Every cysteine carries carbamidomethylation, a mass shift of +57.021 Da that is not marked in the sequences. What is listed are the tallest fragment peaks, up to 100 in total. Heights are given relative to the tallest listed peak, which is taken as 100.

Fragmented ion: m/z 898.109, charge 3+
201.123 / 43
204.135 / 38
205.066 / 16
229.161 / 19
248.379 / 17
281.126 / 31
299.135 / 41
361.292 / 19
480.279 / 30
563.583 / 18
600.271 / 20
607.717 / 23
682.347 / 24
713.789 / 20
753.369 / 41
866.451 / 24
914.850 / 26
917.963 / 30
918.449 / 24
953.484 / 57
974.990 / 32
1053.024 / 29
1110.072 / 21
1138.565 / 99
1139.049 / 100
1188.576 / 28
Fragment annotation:
ion	m/z
y2 +GK	204.135
y4 +YL	480.279
y6 +SD	682.347
y7 +A	753.369
y8 +L	866.451
y9 +S	953.484
y17²⁺	917.963
y18²⁺ +N	974.990
y20²⁺ +GV	1053.024
y22²⁺ +GN[+0.9840]	1139.049
y23²⁺ +V	1188.576
b4-H2O	299.135
internal SL	201.123
Potential peptides:
1) GATSVGN[+0.9840]GVNPDRVDEAVSLASDYLGK 40%
2) other 60%

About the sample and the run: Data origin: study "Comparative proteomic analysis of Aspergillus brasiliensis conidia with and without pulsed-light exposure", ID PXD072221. The sample comes from Aspergillus brasiliensis CBS 101740. Conditions of this sample: strain: CBS 101740; material: conidia; treatment: untreated control; dose: 0 J/cm2. Protein cleavage by trypsin. Acquisition was done on Q Exactive HF.